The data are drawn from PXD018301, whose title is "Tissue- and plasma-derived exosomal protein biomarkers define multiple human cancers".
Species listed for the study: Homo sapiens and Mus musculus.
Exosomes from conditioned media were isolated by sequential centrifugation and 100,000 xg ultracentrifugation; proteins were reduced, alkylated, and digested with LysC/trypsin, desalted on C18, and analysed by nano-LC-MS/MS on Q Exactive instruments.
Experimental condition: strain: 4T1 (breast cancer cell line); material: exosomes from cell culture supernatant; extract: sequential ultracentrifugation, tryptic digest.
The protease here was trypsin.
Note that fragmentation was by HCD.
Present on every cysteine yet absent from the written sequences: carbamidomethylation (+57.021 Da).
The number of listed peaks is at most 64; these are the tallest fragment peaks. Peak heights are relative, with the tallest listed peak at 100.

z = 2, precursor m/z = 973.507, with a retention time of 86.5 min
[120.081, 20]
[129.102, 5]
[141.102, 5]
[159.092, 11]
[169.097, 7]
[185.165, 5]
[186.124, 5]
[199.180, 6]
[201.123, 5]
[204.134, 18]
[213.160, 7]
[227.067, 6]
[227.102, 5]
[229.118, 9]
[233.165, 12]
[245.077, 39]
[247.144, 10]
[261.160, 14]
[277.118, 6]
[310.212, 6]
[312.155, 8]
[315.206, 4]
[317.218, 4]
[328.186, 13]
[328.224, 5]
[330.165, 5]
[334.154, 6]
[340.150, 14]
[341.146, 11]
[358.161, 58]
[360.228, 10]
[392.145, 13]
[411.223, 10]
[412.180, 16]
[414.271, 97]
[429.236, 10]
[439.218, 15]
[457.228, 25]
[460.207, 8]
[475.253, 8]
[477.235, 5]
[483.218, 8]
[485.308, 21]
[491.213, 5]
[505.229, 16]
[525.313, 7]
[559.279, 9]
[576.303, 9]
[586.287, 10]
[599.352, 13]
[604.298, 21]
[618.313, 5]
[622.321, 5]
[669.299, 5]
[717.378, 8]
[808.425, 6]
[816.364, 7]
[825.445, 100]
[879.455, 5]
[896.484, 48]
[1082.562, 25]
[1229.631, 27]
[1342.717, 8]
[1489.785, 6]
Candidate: unidentified
Measured neutral mass: 1944.999 Da